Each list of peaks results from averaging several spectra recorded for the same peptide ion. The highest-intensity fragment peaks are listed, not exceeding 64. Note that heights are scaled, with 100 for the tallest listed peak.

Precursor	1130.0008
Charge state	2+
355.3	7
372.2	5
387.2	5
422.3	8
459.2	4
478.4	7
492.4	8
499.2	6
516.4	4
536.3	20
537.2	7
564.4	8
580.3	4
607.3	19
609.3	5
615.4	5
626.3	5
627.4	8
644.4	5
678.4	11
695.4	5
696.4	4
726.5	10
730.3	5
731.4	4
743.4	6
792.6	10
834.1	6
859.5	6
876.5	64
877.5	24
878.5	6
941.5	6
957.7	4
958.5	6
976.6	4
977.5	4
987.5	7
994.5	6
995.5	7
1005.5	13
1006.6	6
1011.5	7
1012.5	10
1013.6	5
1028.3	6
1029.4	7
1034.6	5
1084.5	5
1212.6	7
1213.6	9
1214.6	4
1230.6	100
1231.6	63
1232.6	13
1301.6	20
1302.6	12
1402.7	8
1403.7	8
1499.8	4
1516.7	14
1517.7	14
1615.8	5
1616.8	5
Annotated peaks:
  355.3 b4-NH3
  372.2 b4
  422.3 y3
  459.2 b5
  499.2 b6-NH3
  516.4 b6
  536.3 y4
  537.2 y4 isotope
  607.3 y5
  626.3 b7-H2O
  627.4 b7-NH3
  644.4 b7
  678.4 y6
  726.5 b8-NH3
  743.4 b8
  859.5 y8-NH3
  876.5 y8
  877.5 y8 isotope
  941.5 b10-NH3
  958.5 b10
  987.5 y9-H2O
  1005.5 y9
  1006.6 y9 isotope
  1011.5 b11-H2O
  1012.5 b11-NH3
  1013.6 b11-NH3 isotope
  1212.6 y11-H2O
  1213.6 y11-NH3
  1214.6 y11-NH3 isotope
  1230.6 y11
  1231.6 y11 isotope
  1301.6 y12
  1302.6 y12 isotope
  1402.7 y13
  1403.7 y13 isotope
  1516.7 y14
  1517.7 y14 isotope
  1615.8 y15
  1616.8 y15 isotope
Possible peptides:
1) GAENSGQVNTAPQEPTAANC[+57.0215]DK (99%)
Formula: C89H143N29O38S; Monoisotopic mass: 2257.9870 Da; Intensity explained: 79%; Order not shown by the fragments: G1-N4, P12-Q13, P15-T16, C20-K22

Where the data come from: This one is from Zea mays. The data were collected using HCD fragmentation. The fragment scans are low resolution (about ±0.5 m/z).